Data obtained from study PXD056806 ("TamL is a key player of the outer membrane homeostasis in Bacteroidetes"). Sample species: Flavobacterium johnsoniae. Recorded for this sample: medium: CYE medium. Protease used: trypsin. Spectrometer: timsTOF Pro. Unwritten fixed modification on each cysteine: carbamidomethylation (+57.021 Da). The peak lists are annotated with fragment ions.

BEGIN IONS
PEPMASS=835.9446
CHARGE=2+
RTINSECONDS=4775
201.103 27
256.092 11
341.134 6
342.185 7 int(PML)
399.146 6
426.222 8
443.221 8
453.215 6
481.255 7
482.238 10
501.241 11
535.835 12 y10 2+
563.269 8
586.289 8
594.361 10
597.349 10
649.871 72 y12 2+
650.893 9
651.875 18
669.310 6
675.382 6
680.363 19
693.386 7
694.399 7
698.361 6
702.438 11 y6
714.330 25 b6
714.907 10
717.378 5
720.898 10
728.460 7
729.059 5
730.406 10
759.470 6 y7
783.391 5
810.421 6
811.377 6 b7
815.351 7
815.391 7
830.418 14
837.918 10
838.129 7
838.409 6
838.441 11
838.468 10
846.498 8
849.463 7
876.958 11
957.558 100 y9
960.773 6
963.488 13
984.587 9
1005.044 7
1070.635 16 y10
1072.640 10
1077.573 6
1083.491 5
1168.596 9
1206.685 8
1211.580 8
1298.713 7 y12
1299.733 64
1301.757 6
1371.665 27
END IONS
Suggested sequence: GWEPMLPTGISEIIK - 0.90
Chemical formula: C77H123N17O22S
Calculated monoisotopic mass: 1669.8749 Da
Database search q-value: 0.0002
From protein: Nicotinate-nucleotide adenylyltransferase (Fjoh_2441, A5FH54)
Taxon: Flavobacterium johnsoniae
Order not fixed by the main ion series: G1-E3, P4-M5, I10-K15